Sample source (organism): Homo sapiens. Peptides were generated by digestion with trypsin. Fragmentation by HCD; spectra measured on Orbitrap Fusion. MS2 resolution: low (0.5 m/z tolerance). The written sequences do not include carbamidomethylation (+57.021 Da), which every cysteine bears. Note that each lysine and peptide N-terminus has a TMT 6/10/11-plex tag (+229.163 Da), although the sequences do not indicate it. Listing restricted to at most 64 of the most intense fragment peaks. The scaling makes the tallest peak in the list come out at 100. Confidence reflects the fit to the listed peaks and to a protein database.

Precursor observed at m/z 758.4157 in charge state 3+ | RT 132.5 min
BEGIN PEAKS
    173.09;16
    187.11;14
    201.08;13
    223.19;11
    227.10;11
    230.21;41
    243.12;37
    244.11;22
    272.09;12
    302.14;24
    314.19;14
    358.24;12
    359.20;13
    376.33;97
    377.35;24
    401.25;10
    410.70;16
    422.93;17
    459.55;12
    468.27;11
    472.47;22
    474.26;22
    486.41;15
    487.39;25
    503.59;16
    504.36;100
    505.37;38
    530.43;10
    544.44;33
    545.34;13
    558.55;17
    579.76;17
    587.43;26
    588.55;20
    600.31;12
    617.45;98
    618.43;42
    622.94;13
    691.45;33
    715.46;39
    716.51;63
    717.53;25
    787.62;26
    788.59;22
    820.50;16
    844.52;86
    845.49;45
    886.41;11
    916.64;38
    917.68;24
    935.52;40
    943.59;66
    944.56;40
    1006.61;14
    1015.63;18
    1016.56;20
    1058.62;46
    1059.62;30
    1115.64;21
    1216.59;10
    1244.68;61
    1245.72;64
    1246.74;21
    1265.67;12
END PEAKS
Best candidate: EDLQEVDGEIEAVLQK
Match probability: 99%
Mods: only the fixed ones | Formula: C93[13C]8H167N21[15N]2O35 | Explained intensity: 64% | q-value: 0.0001 | Organism: Homo sapiens | Precursor neutral mass: 2272.225 Da | Order not shown by the fragments: Q4-E5
Ions assigned: 359.20: b1, 376.33: y1, 377.35: y1 isotope, 422.93: b5++, 472.47: b6++, 474.26: b2, 486.41: y2-H2O, 487.39: y2-NH3, 504.36: y2, 505.37: y2 isotope, 558.55: b8++, 587.43: b3, 617.45: y3, 618.43: y3 isotope, 622.94: b9++, 715.46: b4 or y11++, 716.51: y4, 717.53: y4 isotope, 787.62: y5, 844.52: b5, 845.49: b5 isotope, 916.64: y6, 917.68: y6 isotope, 943.59: b6, 944.56: b6 isotope, 1058.62: b7, 1059.62: b7 isotope, 1115.64: b8, 1244.68: b9